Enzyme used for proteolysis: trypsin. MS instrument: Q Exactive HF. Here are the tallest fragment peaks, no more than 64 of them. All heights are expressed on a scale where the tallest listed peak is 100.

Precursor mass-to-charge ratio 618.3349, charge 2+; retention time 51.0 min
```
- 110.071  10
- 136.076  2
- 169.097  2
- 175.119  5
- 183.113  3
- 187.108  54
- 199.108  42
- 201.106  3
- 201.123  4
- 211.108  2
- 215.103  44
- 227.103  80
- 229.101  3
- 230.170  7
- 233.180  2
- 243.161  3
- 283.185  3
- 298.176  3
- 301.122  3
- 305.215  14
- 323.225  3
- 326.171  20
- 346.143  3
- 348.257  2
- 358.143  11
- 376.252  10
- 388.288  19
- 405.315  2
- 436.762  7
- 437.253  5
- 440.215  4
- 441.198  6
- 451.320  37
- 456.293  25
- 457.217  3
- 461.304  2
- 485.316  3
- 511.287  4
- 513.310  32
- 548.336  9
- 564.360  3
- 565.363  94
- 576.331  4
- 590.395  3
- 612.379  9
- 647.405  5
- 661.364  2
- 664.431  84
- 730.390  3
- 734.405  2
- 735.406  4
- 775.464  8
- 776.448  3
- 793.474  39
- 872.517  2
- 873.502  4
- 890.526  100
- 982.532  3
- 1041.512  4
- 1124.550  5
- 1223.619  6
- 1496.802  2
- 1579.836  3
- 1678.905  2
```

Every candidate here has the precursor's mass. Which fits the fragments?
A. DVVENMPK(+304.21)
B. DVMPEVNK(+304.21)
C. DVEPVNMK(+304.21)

Which one? B, DVMPEVNK(+304.21).

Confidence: 0.99
Peak annotations:
187.108: a2
199.108: int(PE-CO)
201.106: int(MP-CO)
215.103: b2
227.103: int(PE)
229.101: int(MP)
305.215: intact tag
326.171: int(PEV)
346.143: b3
358.143: int(MPE)
436.762: y5-H2O²⁺
437.253: y5-NH3²⁺
440.215: int(PEVN)
451.320: y1
511.287: y6²⁺
548.336: y2-NH3
565.363: y2
647.405: y3-NH3
664.431: y3
775.464: y4-H2O
776.448: y4-NH3
793.474: y4
872.517: y5-H2O
873.502: y5-NH3
890.526: y5